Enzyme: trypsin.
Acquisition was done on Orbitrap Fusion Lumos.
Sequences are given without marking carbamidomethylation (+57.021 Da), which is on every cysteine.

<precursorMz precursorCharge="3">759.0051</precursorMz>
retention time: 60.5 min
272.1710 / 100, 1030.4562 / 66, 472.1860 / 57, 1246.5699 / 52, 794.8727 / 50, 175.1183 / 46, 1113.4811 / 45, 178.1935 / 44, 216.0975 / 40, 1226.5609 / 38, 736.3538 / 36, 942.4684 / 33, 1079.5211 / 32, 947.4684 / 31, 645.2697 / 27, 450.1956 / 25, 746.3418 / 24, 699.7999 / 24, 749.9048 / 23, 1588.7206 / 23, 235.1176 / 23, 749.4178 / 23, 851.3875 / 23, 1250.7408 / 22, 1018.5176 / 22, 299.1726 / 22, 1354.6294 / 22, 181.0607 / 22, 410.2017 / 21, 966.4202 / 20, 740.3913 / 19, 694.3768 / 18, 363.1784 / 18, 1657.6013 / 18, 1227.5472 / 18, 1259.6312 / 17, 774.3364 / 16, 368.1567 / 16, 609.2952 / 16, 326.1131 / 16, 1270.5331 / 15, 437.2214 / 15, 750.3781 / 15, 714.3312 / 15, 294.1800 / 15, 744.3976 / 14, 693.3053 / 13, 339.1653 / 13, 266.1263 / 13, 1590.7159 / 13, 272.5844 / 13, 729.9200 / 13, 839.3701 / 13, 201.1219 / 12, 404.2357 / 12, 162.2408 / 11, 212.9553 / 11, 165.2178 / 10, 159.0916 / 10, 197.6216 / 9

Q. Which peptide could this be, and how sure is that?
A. SQPGMADPHQLFDDTSSAQSR
Conf.: 0.99

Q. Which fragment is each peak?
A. {"175.12": "y1", "216.10": "b2", "266.13": "y5-NH3^2", "363.18": "internal-PHQ", "472.19": "internal-PGMAD", "736.35": "y7", "746.34": "y13^2", "794.87": "y14^2", "851.39": "y8", "966.42": "y9", "1030.46": "y19^2", "1113.48": "y10", "1226.56": "y11", "1354.63": "y12", "1588.72": "y14"}

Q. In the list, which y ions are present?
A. y1, y7, y8, y9, y10, y11, y12, y13, y14 and y19.

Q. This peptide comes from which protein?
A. Protein YIF1B (YIF1B, Q5BJH7), residues 28 to 48.